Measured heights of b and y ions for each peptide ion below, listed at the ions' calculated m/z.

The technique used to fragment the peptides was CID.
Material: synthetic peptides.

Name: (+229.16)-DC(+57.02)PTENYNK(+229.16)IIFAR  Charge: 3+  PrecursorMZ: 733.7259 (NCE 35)
246.156 2 y2+
345.197 29 b1+
393.224 9 y3+
488.829 10 y6++
505.228 25 b2+
506.309 14 y4+
545.850 6 y7++
602.281 3 b3+
619.393 11 y5+
627.382 12 y8++
684.404 61 y9++
703.328 17 b4+
748.925 6 y10++
790.893 54 b9++
799.449 6 y11++
832.371 24 b5+
847.435 29 b10++
847.975 59 y12++
903.977 55 b11++
927.990 100 y13++
946.414 13 b6+
976.651 10 y6+
977.511 44 b12++
1013.029 40 b13++
1090.693 6 y7+
1109.477 3 b7+
1223.520 3 b8+
1253.757 1 y8+
1367.800 2 y9+
1496.842 1 y10+

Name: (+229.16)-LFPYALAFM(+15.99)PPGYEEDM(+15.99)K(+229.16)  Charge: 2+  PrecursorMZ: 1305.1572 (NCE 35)
490.323 32 b2+
523.311 16 y2+
750.439 16 b4+
821.476 37 b5+
934.560 53 b6+
1005.597 58 b7+
1116.508 21 y7+
1134.034 5 y17++
1152.666 100 b8+
1213.561 16 y8+
1310.614 32 y9+
1457.649 16 y10+
1604.717 16 y11+
1675.755 21 y12+
1788.839 11 y13+

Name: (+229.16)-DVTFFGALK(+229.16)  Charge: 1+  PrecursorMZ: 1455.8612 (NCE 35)
444.266 4 b2+
489.360 12 y2+
545.313 9 b3+
560.397 7 y3+
617.418 24 y4+
692.382 20 b4+
764.487 27 y5+
839.450 29 b5+
896.472 41 b6+
911.555 23 y6+
967.509 83 b7+
1012.603 26 y7+
1080.593 66 b8+
1111.671 100 y8+

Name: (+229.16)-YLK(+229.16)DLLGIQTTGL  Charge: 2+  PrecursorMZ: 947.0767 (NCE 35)
391.219 1 y4+
393.234 4 b1+
506.318 2 b2+
519.277 3 y5+
602.889 16 b6++
631.400 32 b7++
632.361 16 y6+
687.942 32 b8++
689.383 2 y7+
751.971 100 b9++
802.467 31 y8+
853.019 26 b11++
863.576 11 b3+
881.529 28 b12++
915.551 10 y9+
978.602 40 b4+
1091.687 12 b5+
1204.771 28 b6+
1261.792 13 b7+
1374.876 26 b8+
1387.836 3 y11+
1500.920 3 y12+
1502.935 6 b9+

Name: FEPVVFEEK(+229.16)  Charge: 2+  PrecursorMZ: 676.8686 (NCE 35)
277.118 2 b2+
374.171 1 b3+
376.276 35 y1+
440.753 3 y5++
473.239 6 b4+
490.287 22 y6++
505.318 12 y2+
538.813 100 y7++
572.308 17 b5+
603.334 26 y8++
634.361 16 y3+
719.376 8 b6+
781.429 29 y4+
848.419 6 b7+
880.498 13 y5+
977.461 9 b8+
979.566 2 y6+
1076.619 5 y7+